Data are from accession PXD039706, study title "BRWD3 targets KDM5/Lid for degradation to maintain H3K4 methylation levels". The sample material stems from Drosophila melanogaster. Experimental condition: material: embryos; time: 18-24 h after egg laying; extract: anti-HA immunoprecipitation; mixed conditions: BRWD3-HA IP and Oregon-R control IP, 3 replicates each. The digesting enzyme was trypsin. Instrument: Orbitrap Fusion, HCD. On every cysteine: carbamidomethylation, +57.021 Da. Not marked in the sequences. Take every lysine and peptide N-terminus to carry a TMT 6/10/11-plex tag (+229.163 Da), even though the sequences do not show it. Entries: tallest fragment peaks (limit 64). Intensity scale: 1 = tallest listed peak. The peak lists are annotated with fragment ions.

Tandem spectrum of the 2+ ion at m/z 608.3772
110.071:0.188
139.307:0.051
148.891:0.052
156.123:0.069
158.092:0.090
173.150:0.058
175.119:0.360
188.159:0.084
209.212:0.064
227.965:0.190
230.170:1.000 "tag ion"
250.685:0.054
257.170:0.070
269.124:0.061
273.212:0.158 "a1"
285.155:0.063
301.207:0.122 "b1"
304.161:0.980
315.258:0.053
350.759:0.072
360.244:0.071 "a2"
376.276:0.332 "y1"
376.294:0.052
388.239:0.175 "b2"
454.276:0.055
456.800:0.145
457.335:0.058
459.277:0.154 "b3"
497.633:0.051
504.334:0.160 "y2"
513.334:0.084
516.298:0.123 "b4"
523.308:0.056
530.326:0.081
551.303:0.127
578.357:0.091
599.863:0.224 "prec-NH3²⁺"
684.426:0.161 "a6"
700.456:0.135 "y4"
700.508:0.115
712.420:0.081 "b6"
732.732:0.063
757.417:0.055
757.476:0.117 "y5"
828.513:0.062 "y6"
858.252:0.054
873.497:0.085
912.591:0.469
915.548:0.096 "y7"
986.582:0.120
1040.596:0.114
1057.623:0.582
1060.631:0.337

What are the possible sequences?
ASAGPVQK, probability 0.99

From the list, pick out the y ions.
y1, y2, y4, y5, y6 and y7.